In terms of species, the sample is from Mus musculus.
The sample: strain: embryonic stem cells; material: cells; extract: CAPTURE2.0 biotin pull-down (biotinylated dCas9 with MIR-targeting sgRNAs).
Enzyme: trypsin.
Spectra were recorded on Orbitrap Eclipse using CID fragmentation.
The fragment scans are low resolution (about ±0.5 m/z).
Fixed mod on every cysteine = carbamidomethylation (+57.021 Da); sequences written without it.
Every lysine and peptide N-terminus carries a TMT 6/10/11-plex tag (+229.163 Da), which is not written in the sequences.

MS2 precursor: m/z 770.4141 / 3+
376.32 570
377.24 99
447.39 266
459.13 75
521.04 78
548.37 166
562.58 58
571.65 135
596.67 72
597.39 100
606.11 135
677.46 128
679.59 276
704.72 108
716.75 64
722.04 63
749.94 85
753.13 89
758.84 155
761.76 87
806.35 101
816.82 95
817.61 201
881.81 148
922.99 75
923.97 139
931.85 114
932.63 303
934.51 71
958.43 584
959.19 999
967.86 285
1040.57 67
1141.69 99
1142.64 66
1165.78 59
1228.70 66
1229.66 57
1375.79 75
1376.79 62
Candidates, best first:
#1 TQPLEELTSFQEETAK	0.99
Monoisotopic mass: 2308.2204 Da
Precursor error: +0.0 ppm
Share of listed intensity explained: 59%
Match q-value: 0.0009
Protein: Proliferation marker protein Ki-67 (Mki67, E9PVX6)
Residues: 2628-2643
Organism: Mus musculus
Observed mass: 2308.220 Da
Residues whose order the peaks leave open: T1-L7
Peak assignments: 376.32 y_1; 377.24 y_1 isotope; 447.39 y_2; 548.37 y_3; 562.58 b_8-H2O++; 571.65 b_8++; 606.11 b_9-H2O++; 677.46 y_4; 679.59 b_10-H2O++; 806.35 y_5; 816.82 b_12++; 881.81 b_13++; 922.99 b_14-H2O++; 931.85 b_14++; 934.51 y_6; 958.43 b_15-H2O++; 967.86 b_15++; 1040.57 b_7; 1141.69 b_8; 1142.64 b_8 isotope; 1228.70 b_9; 1229.66 b_9 isotope; 1375.79 b_10; 1376.79 b_10 isotope